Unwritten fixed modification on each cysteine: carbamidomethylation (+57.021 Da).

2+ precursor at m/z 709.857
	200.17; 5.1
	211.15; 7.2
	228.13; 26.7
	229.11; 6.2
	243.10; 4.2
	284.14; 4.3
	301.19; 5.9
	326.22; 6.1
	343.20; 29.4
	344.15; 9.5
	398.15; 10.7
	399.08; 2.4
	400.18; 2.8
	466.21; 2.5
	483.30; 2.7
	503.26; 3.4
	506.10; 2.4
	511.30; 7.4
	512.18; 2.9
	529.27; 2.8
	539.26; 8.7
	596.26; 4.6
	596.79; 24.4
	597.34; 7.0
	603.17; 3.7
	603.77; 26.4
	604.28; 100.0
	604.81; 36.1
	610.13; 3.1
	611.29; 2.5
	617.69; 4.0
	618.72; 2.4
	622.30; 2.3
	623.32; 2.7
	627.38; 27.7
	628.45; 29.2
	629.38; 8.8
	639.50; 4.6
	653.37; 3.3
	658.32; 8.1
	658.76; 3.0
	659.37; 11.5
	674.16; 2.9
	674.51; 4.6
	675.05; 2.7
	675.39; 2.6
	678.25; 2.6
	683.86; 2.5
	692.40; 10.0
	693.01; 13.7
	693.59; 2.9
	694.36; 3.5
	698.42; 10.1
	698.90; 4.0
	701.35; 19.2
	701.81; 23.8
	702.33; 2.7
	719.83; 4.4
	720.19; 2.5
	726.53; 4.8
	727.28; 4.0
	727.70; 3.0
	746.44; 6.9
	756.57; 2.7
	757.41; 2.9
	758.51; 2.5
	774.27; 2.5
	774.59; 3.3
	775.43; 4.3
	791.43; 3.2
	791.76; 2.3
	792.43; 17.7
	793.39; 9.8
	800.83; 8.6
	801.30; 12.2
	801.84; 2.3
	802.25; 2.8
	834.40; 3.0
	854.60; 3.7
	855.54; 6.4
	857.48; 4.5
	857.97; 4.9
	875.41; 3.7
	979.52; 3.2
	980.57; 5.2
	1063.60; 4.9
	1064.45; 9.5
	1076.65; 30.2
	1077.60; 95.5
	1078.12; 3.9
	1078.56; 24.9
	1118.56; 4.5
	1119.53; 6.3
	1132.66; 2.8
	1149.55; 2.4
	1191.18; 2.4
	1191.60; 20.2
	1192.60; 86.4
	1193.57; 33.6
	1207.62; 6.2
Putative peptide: NIDPSTYDLVGPK
Match confidence: 0.99
Mods: none
Formula: C63H99N15O22
Calculated mass: 1417.7089 Da
Explained intensity: 17%
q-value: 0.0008
Protein: Uncharacterized protein (AB1Y20_013876, A0AB34IHR0)
Location: 57-69
Species: Prymnesium parvum
Observed mass: 1417.699 Da
Residues whose order the peaks leave open: N1-I2, S5-Y7, D8-V10, G11-K13
Ion assignments: 200.17 a2+, 211.15 b2-NH3+, 228.13 b2+, 301.19 y3+, 326.22 b3-NH3+, 343.20 b3+, 628.45 y6+, 629.38 y6+ iso1, 979.52 y9+, 1076.65 y10+, 1118.56 b10+, 1191.60 y11+

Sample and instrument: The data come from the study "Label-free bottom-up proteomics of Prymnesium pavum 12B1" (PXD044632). The sample was sourced from Prymnesium parvum. The sample was digested using trypsin. The measurements used Orbitrap Fusion as the mass spectrometer and CID for fragmentation. MS2 resolution: low (0.5 m/z tolerance).